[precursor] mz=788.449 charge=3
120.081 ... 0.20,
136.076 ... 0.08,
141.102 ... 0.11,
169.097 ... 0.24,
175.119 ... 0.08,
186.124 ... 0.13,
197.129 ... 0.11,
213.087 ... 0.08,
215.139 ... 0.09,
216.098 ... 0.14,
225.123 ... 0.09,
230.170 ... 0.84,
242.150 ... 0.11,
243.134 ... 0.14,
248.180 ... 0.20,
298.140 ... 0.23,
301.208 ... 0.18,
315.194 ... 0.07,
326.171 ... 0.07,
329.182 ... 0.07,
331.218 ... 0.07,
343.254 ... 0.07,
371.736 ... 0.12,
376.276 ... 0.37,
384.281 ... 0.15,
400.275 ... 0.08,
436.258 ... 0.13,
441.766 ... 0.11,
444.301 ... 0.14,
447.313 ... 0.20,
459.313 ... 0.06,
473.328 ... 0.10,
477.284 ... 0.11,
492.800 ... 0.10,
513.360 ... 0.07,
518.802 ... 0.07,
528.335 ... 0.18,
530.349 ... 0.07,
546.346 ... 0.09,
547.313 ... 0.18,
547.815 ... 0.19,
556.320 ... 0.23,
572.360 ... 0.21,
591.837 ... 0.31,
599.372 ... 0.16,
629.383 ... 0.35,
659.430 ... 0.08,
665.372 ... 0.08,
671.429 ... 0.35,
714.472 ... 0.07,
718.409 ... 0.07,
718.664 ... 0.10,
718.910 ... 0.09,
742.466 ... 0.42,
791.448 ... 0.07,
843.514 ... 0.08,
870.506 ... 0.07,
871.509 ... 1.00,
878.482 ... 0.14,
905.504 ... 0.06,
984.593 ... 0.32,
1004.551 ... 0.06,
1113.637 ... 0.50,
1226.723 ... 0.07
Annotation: y2 = 447.313, b1 = 331.218, b2 = 444.301, b3 = 572.360, b4 = 629.383, b5 = 742.466, b6 = 871.509, b7 = 984.593, b8 = 1113.637, b9 = 1226.723, y3-CH4SO = 530.349, y6-NH3 = 905.504, a5 = 714.472, a6 = 843.514, int(LQS) = 329.182, intact tag = 230.170
First choice: [+229.1629]-TLQGLEIELQSQLSM[+15.9949]K[+229.1629]A
How sure: 65%
Runners-up: [+229.1629]-TIQGLEIELQSQLSM[+15.9949]K[+229.1629]A, 30%
These differ only by I and L, which have the same mass.
Observed mass: 2362.325 Da

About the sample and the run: The sample under study is from Homo sapiens. Recorded for this sample: material: lung tissue; clinical group: never-smoker lung adenocarcinoma without EGFR or ALK alteration; extract: tryptic peptides, high-pH reversed-phase fraction, global proteome; fraction: 11. Digestion: trypsin. Which instrument and fragmentation? Q Exactive and HCD.